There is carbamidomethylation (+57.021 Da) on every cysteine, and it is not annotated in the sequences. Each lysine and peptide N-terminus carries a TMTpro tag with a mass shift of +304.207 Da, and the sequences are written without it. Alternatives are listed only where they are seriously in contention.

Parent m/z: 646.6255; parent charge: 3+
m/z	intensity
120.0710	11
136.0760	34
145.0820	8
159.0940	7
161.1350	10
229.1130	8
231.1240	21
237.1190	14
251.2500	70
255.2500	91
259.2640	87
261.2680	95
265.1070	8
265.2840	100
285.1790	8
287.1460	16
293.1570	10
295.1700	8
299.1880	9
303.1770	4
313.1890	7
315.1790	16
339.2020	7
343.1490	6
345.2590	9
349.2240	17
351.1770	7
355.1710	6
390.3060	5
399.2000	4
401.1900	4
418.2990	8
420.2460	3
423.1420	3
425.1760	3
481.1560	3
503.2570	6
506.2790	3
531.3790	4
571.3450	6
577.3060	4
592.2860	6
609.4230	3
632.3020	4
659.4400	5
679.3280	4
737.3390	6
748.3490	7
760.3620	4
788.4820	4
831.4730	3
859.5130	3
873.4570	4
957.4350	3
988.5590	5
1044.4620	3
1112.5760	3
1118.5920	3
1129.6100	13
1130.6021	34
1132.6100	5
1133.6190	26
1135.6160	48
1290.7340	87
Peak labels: 506.2790 is y4; 577.3060 is y5 +A; 737.3390 is y6 +C; 957.4350 is y8 +GY; 1044.4620 is y9 +S; 420.2460 is b1 +D; 592.2860 is b3 +GD; 679.3280 is b4 +S; 748.3490 is b5-H2O; 136.0760 is immonium Y
Peptide call: DGDSSQSGYCAMLSR
How sure: strong
Chemical formula: C71[13C]7H125N21[15N]2O30S2
Theoretical neutral mass: 1936.8580 Da
Precursor mass error: -1.7 ppm
Backbone bonds with an ion: 8 of 14
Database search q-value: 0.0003
Protein: Complex I intermediate-associated protein 30, mitochondrial (Ndufaf1, G3H103)
Residues: 175-189
Observed mass: 1936.855 Da
Order not shown by the fragments: G2-D3, S5-Q6, G8-Y9, M12-R15

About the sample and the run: In terms of species, the sample is from Cricetulus griseus. Sample details: run type: fraction series; strain: CHO-K1 GS; material: cells; extract: tryptic peptides, high pH reversed-phase fraction; fraction: fraction 2. Protein cleavage by trypsin. The mass spectrometer was timsTOF Pro.